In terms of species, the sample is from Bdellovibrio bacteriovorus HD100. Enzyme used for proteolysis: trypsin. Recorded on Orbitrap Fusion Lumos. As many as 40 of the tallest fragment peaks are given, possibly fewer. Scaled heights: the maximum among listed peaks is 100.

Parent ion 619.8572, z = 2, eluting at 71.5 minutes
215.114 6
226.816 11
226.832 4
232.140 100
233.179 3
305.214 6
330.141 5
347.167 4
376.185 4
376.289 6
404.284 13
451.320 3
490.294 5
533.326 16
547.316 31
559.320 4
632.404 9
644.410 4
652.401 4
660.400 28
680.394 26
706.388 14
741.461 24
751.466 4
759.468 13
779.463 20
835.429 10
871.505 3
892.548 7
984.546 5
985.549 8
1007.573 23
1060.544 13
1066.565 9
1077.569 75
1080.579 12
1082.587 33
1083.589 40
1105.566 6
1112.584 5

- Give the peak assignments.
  [(232.140, "y2+ +GR"), (347.167, "y3+ +D"), (559.320, "y5+ +VL"), (706.388, "y6+ +F"), (835.429, "y7+ +E"), (404.284, "b1+ +(tmtpro)-V"), (533.326, "b2+ +E"), (680.394, "b3+ +F"), (779.463, "b4+ +V"), (892.548, "b5+ +L"), (1007.573, "b6+ +D"), (215.114, "y2-NH3+"), (330.141, "y3-NH3+"), (376.289, "a1+"), (652.401, "a3+"), (751.466, "a4+"), (376.185, "internal EFV"), (305.214, "tag ion")]

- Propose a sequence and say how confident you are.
  (tmtpro)-VEFVLDGR (prob. 99%)
Probable co-eluting peptide: (tmtpro)-GQGIVLNEPSVVAIR, 3+, precursor 619.37. Ions: b2+ 490.294, b3+ 547.316, y6+ 644.410, b4+ 660.400, y7+ 741.461, b5+ 759.468, y9+ 984.546